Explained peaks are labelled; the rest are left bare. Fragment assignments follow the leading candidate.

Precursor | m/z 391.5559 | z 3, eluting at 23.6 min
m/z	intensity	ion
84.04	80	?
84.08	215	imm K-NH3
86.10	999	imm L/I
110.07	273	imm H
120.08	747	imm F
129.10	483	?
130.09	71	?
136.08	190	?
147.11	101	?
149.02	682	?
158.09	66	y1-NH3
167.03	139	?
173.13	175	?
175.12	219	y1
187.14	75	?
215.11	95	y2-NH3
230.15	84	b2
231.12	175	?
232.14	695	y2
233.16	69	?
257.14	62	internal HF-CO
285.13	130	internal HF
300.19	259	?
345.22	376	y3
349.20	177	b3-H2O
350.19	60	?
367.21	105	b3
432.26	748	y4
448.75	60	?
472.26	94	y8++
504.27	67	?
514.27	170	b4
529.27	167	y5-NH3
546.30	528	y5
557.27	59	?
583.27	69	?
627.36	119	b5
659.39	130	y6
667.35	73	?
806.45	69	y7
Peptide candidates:
- TKHFLNSLGR [confident, 98%]
PTMs: none
Elemental formula: C52H85N17O14
Theoretical neutral mass: 1171.6462 Da
Precursor error: -0.3 ppm
Matched intensity: 68%
Bonds covered: 8 of 9
Source protein: Rab proteins geranylgeranyltransferase component A (100116455, A0A7M7G2A1)
Residues the ladder does not order: T1-K2

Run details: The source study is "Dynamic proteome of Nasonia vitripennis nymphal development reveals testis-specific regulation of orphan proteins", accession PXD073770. The sample derives from Nasonia vitripennis. Protease used: trypsin. Run on Q Exactive HF.